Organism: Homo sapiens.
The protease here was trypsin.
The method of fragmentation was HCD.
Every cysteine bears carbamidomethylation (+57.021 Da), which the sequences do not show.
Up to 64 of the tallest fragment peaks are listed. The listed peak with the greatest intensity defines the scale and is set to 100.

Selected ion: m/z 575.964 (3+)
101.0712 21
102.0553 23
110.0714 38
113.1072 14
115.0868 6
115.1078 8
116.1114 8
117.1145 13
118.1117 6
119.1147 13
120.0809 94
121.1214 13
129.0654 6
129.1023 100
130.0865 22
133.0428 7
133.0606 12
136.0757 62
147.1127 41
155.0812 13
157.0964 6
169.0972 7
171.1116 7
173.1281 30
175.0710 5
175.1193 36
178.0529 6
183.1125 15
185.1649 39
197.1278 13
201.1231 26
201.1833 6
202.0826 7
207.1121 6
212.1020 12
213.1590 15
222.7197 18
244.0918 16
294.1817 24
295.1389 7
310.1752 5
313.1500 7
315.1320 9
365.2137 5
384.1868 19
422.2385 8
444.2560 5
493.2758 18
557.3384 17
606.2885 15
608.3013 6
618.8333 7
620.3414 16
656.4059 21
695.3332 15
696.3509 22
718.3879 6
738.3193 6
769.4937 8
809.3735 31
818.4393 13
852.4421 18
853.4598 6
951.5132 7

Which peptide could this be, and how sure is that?
1. VLKYANEVNSDAGAFK, high, 99%

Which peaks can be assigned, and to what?
129.10 -> y1-H2O+; 120.08 -> F immonium; 136.08 -> Y immonium; 147.11 -> y1+; 185.16 -> a2+; 809.37 -> y8+; 294.18 -> y2+; 102.06 -> E immonium; 130.09 -> y1-NH3+; 493.28 -> y5+; 557.34 -> b5-H2O+; 244.09 -> internal DAG; 213.16 -> b2+; 183.11 -> y3++; 695.33 -> y7+; 818.44 -> b7+; 422.24 -> y4+; 608.30 -> y6+; 365.21 -> y3+

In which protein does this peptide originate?
Signal recognition particle subunit SRP68 (SRP68, Q9UHB9), residues 489 to 504.

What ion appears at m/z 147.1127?
mz=147.1127; ion=y1+; description=the last residue (K), charge 1+